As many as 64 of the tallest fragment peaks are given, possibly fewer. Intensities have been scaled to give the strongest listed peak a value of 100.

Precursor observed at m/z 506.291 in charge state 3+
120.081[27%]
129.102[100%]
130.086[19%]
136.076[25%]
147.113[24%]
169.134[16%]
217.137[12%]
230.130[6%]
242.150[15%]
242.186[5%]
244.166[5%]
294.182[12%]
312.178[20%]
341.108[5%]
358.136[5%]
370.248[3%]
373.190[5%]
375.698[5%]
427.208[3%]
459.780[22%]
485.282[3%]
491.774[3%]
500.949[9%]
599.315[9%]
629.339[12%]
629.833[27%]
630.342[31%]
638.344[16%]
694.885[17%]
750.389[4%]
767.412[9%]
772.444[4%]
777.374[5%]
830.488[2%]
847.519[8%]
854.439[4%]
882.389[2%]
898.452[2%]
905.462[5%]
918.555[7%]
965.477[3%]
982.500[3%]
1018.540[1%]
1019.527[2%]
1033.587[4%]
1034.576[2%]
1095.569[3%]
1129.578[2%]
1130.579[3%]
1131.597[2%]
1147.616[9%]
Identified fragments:
mz,ion
120.081,F immonium
129.102,y1-18
130.086,y1-17
147.113,y1
242.150,int IQ
242.186,b2
294.182,y2
358.136,int QND
370.248,b3
459.780,y8^2+
491.774,b9^2+
599.315,b5
629.339,y11-18^2+
629.833,y11-17^2+
638.344,y11^2+
694.885,y12^2+
830.488,y7-17
847.519,y7
918.555,y8
1033.587,y9
1147.616,y10
Interpretation: KIQNDAGVRIQFK 99%
Modifications: none
Chemical formula: C67H113N21O19
Theoretical neutral mass: 1515.8522 Da
Measured neutral mass: 1515.851 Da

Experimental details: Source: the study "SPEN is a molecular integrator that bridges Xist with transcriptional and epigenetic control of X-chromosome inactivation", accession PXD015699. The specimen is from Mus musculus. Proteins were subjected to digestion with trypsin. Acquisition details: instrument Q Exactive HF-X, fragmentation HCD.